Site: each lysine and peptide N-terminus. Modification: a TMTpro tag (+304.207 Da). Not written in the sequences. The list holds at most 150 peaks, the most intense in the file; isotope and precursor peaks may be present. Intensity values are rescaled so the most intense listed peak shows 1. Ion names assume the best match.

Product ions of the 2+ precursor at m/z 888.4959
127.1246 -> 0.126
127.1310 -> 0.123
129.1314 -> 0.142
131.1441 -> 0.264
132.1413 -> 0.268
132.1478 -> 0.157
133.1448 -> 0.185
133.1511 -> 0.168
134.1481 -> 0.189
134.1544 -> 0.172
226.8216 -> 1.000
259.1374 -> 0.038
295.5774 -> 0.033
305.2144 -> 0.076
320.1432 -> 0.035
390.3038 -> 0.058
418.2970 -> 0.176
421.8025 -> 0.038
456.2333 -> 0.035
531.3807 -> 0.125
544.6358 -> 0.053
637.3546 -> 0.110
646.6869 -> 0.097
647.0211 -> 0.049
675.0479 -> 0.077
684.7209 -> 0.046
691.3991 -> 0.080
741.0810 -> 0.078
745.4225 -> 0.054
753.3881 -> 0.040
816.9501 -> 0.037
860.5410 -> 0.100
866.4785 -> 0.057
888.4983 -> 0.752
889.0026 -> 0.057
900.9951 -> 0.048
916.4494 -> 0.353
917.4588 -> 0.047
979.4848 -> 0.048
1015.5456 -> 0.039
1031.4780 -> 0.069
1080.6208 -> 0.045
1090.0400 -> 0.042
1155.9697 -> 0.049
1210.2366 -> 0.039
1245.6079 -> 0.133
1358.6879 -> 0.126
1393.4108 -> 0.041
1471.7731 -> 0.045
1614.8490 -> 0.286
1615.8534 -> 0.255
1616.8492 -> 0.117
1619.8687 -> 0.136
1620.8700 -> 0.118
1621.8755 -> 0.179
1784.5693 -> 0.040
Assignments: tag reporter 127.1246, tag reporter 127.1310, tag reporter 129.1314, tag reporter 131.1441, tag reporter 132.1413, tag reporter 132.1478, tag reporter 133.1448, tag reporter 133.1511, tag reporter 134.1481, tag reporter 134.1544, y2-NH3 259.1374, whole tag 305.2144, a1 390.3038, b1 418.2970, b2 531.3807, y7 753.3881, b5 860.5410, precursor^2 888.4983, precursor^2 13C 889.0026, y8 916.4494, y8 13C 917.4588, y9 1031.4780, b7 1080.6208, y11 1245.6079, y12 1358.6879
Candidates, best first:
1. LITIDYGYGVTTR 0.99
Monoisotopic mass: 1774.9790 Da | Precursor mass error: -1.0 ppm | Share of listed intensity explained: 54% | Bonds covered: 6 of 12 | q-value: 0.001 | Precursor neutral mass: 1774.977 Da | Residues whose order the peaks leave open: T3-I4, Y8-R13

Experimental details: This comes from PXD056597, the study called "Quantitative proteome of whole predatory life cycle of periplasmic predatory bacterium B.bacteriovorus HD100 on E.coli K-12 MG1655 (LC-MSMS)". This sample is of Bdellovibrio bacteriovorus HD100 origin. Recorded for this sample: strain: HD100 and K-12 MG1655; material: cell pellet; genotype: wild type; medium: Ca/HEPES buffer. Cleaved with trypsin. Mass spectrometer used: Orbitrap Fusion Lumos.